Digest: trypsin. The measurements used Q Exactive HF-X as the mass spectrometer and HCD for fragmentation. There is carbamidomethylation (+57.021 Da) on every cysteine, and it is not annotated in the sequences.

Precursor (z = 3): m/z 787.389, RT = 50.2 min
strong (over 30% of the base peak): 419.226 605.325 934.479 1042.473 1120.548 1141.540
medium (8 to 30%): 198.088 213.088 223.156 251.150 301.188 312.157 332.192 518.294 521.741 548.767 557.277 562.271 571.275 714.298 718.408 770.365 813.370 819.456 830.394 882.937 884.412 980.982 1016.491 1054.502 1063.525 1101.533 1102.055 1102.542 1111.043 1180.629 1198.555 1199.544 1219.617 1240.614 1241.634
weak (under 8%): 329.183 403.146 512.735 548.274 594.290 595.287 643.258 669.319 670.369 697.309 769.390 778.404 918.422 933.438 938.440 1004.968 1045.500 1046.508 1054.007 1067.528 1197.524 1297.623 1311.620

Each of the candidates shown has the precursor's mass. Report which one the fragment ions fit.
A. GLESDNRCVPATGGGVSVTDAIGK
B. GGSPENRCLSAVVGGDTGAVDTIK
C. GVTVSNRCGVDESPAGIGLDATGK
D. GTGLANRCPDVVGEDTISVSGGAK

GTGLANRCPDVVGEDTISVSGGAK, option D. A count of matched b and y ions gives 1 for A, 0 for B, 1 for C and 22 for D.

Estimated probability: 0.99
Peak annotations: y12 at 1120.548; y7 at 605.325; y10 at 934.479; b11 at 1141.540; b10 at 1042.473; y5 at 419.226; y13 at 1219.617; y8 at 718.408; b10(2+) at 521.741; y9 at 819.456; b11(2+) at 571.275; y20(2+) at 1016.491; y12-H2O at 1102.542; y11 at 1063.525; b11-H2O(2+) at 562.271; b12 at 1240.614; b8 at 830.394; internal PD at 213.088; y6 at 518.294; b8-NH3 at 813.370; b3-H2O at 198.088; a4 at 301.188; y4 at 332.192; y19(2+) at 980.982; internal PDV at 312.157; y22(2+) at 1101.533; b7 at 670.369; b4 at 329.183; b13 at 1297.623; y11-NH3 at 1046.508; b10-H2O(2+) at 512.735; internal GEDT at 403.146